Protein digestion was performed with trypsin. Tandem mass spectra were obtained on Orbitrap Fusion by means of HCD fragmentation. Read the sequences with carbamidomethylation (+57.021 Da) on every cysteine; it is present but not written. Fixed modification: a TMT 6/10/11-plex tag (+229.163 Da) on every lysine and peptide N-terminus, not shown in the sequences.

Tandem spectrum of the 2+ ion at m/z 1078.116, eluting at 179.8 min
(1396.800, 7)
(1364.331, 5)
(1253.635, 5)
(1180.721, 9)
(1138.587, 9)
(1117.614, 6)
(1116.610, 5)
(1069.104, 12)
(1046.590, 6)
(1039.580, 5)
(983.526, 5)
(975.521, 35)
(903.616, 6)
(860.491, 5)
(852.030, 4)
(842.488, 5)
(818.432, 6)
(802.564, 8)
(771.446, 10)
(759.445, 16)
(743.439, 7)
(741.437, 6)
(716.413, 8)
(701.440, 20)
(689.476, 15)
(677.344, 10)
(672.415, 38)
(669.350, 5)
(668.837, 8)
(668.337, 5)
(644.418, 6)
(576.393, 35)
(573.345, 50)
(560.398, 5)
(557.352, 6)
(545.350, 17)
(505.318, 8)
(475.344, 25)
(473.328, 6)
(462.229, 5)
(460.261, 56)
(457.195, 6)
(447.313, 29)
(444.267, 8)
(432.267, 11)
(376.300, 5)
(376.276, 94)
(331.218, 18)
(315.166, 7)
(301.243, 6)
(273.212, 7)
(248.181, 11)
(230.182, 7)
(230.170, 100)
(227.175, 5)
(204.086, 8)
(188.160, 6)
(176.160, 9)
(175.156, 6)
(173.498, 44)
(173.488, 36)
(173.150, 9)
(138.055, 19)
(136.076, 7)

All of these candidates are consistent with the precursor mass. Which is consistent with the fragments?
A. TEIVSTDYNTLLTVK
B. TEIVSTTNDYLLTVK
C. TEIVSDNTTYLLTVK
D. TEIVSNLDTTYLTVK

A, sequence TEIVSTDYNTLLTVK. Number of matched b and y ions: 16 for A, 12 for B, 11 for C and 10 for D.

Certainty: 99%
Peak identities: 376.276 = y1; 475.344 = y2; 576.393 = y3; 689.476 = y4; 802.564 = y5; 903.616 = y6; 1180.721 = y8; 1396.800 = y10; 331.218 = b1; 460.261 = b2; 573.345 = b3; 672.415 = b4; 759.445 = b5; 860.491 = b6; 975.521 = b7; 1138.587 = b8; 741.437 = b5-H2O; 842.488 = b6-H2O; 432.267 = a2; 545.350 = a3; 644.418 = a4; 1069.104 = prec-H2O++; 227.175 = int(LL); 136.076 = Imm-Y; 230.170 = intact tag